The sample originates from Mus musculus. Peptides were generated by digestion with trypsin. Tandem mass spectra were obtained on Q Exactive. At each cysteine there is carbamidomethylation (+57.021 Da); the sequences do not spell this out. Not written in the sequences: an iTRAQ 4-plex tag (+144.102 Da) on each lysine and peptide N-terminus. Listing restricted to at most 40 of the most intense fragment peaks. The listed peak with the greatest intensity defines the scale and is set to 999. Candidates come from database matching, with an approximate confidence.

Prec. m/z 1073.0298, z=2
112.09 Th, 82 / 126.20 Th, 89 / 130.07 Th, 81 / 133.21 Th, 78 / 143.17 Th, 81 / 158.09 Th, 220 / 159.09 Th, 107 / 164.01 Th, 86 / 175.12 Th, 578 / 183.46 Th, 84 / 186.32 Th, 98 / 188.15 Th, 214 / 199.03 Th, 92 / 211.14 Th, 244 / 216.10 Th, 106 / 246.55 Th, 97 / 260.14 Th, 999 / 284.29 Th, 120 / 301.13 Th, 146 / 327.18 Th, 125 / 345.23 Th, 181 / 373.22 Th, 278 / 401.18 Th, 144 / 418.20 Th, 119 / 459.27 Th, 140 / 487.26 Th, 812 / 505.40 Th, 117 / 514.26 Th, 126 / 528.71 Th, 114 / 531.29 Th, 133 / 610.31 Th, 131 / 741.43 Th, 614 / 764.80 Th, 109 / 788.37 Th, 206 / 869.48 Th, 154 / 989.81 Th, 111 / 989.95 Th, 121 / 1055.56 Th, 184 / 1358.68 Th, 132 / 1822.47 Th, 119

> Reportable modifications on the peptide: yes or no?
No.

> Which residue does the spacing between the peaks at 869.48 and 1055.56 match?
Gap 186.08: tryptophan (W), residue mass 186.08.

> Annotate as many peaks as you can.
112.09 (imm R-NH3), 158.09 (y(1)-NH3), 159.09 (imm W), 175.12 (y(1)), 211.14 (internal-PL), 216.10 (internal-SQ), 260.14 (b(1)), 301.13 (internal-NW), 345.23 (a(2)), 373.22 (b(2)), 401.18 (y(3)-NH3), 418.20 (y(3)), 459.27 (a(3)), 487.26 (b(3)), 514.26 (y(4)-NH3), 531.29 (y(4)), 741.43 (y(6)), 788.37 (b(5)), 869.48 (y(7)), 1055.56 (y(8))

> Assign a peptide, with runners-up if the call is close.
1) DINWDSSQWQPLIQDR | very strong

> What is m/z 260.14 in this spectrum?
m/z 260.14 corresponds to b(1), i.e. the first residue (D), charge 1+.

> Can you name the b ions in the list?
b1, b2, b3 and b5.